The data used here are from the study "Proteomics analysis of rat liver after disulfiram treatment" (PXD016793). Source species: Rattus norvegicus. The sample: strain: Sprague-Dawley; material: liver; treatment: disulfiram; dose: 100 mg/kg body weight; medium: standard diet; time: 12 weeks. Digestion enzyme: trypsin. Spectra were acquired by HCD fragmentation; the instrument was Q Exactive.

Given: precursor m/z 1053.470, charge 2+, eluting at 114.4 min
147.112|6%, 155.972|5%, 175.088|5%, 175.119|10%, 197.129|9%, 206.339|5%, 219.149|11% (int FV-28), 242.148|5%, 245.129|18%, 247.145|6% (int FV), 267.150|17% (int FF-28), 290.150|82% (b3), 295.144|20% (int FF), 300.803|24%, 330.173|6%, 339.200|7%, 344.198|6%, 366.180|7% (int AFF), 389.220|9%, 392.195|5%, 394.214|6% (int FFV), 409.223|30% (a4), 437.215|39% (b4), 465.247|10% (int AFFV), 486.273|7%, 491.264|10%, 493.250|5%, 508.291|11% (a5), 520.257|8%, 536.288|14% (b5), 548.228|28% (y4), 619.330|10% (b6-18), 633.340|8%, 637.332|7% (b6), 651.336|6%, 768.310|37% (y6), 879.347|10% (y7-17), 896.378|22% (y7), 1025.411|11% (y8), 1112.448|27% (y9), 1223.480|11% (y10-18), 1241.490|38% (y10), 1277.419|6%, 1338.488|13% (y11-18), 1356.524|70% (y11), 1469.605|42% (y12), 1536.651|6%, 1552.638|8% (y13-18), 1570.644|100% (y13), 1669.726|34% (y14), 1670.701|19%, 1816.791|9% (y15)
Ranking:
1. AAFFVTLDESEQGYREED - almost certain
Calculated mass: 2104.9225 Da | Matched intensity: 79% | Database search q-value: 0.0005 | Taxon: Rattus norvegicus | Residues whose order the peaks leave open: A1-F3, G13-Y14, R15-D18